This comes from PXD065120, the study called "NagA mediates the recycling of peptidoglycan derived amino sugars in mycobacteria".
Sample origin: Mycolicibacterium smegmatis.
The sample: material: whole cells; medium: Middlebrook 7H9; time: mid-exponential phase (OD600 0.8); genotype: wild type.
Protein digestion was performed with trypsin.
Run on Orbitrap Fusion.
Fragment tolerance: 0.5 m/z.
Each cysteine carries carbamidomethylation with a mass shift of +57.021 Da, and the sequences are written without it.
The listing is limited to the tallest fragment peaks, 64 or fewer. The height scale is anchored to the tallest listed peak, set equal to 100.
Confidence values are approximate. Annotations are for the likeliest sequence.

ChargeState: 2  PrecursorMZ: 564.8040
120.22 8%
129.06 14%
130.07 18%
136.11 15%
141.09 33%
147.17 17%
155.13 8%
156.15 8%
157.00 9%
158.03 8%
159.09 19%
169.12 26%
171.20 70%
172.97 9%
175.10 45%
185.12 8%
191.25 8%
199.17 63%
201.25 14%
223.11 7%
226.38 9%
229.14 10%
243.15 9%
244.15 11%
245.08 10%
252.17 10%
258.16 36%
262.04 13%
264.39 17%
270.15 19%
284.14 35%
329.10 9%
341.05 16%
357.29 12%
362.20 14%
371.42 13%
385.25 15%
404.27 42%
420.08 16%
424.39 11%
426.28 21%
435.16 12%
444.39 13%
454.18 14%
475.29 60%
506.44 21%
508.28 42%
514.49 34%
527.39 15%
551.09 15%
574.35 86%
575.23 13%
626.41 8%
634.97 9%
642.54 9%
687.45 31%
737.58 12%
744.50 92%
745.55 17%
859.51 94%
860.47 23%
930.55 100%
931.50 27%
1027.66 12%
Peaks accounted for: [(175.10, "y1 +R"), (404.27, "y4 +GTA"), (475.29, "y5 +A"), (574.35, "y6 +V"), (687.45, "y7 +L"), (744.50, "y8 +G"), (859.51, "y9 +D"), (930.55, "y10 +A"), (1027.66, "y11 +P"), (514.49, "y11²⁺"), (199.17, "b2 +TP"), (270.15, "b3 +A"), (385.25, "b4 +D"), (229.14, "y2-NH3"), (252.17, "b3-H2O"), (171.20, "a2"), (357.29, "a4"), (626.41, "a7"), (575.23, "y6 M+1"), (745.55, "y8 M+1"), (860.47, "y9 M+1"), (931.50, "y10 M+1")]
Interpretation: TPADGLVAGTAR
Confidence: confident
Other candidates: none
Mods: none; Chemical formula: C47H81N15O17; Calculated mass: 1127.5935 Da; Precursor mass error: -0.0 ppm; Backbone bonds with an ion: 9 of 11; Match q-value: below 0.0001